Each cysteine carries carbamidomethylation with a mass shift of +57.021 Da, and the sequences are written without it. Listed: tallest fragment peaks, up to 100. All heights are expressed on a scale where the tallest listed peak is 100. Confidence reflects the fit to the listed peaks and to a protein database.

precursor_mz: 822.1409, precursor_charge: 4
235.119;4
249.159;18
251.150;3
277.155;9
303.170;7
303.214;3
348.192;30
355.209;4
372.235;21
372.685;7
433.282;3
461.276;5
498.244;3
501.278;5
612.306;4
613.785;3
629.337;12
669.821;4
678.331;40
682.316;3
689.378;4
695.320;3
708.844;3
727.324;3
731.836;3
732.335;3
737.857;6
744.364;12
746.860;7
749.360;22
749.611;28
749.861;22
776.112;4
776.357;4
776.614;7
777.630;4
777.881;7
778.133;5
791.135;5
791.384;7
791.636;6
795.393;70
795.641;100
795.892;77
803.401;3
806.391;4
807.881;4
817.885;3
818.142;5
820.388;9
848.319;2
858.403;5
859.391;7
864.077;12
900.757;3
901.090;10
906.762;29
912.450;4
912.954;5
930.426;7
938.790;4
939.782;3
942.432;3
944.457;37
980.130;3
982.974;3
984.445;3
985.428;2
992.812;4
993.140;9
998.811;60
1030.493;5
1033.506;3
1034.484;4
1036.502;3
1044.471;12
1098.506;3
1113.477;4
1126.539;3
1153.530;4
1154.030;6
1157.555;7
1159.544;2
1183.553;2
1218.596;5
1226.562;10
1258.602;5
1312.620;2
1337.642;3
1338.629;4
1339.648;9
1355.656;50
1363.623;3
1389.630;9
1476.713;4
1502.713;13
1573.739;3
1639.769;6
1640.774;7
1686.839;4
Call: no peptide assigned

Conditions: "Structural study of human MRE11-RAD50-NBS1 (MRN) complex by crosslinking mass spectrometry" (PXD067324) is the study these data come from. Species: Homo sapiens. Sample conditions: material: purified recombinant MRN complex with ATM and DNA; strain: Expi293F (expression host); treatment: BS3 crosslinking with 80 bp dsDNA, ATP and ATM; extract: in-gel trypsin digest. The proteins underwent trypsin digestion. The data come from Orbitrap Exploris 480. The peak lists were processed by MaxQuant, which moves fragments of known charge to their 1+ m/z.